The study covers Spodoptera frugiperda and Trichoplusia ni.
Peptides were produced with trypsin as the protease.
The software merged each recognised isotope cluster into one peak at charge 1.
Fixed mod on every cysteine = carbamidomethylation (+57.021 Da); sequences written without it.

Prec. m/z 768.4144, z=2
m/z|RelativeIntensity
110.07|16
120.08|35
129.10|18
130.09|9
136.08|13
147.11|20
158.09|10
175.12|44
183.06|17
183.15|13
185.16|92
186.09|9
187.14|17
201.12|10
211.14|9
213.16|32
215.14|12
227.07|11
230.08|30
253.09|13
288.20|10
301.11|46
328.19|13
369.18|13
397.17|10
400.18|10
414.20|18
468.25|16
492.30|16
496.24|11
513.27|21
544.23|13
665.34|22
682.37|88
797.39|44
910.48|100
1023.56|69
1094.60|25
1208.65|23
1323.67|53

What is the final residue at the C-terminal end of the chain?
Arginine, R.

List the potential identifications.
LVDNAILDW[Trp->Kynurenin]GFIR (prob. 90%)

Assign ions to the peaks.
| m/z | ion |
|---|---|
| 120.08 | F immonium |
| 158.09 | y1-NH3 |
| 175.12 | y1 |
| 185.16 | a2 |
| 186.09 | int. NA |
| 213.16 | b2 |
| 230.08 | int. DN |
| 288.20 | y2 |
| 301.11 | int. DNA |
| 328.19 | b3 |
| 400.18 | int. VDNA |
| 414.20 | int. DNAI |
| 492.30 | y4 |
| 496.24 | b5-NH3 |
| 513.27 | b5 |
| 665.34 | y5-NH3 |
| 682.37 | y5 |
| 797.39 | y6 |
| 910.48 | y7 |
| 1023.56 | y8 |
| 1094.60 | y9 |
| 1208.65 | y10 |
| 1323.67 | y11 |

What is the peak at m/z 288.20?
m/z 288.20, ion y2, the last 2 residues (IR), charge 1+.